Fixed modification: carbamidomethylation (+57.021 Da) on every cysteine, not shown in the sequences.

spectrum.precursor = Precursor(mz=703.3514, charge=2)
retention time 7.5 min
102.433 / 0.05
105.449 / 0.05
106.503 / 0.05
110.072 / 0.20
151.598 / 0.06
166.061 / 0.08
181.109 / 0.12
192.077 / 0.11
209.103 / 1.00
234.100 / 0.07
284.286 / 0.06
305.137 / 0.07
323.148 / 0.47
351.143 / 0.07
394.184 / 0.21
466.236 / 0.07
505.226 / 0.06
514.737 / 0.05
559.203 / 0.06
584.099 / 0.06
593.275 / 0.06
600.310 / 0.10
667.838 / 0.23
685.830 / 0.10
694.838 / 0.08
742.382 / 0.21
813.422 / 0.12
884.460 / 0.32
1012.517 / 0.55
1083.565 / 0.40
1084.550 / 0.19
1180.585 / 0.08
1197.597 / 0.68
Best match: AHNAGAAAAAGTHSAK [99%]
Modified residues: none
Calculated mass: 1404.6858 Da
Mass error: +1.7 ppm
Cleavages seen: 8 of 15
Residues whose order the peaks leave open: G5-A6, G11-K16
Assigned peaks:
209.103	b2
1197.597	y14
1012.517	y12
323.148	b3
1083.565	y13
884.460	y10
667.838	y15++
742.382	y8
394.184	b4
110.072	Imm-H
813.422	y9
181.109	a2
600.310	y6
694.838	precursor-NH3++
305.137	b3-H2O
593.275	b7

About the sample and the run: The sample under study is from Homo sapiens. Sample details: strain: U2OS; treatment: hydroxyurea; time: 2 h; extract: His10-SUMO-2 conjugate purification (denaturing). Note that fragmentation was by HCD.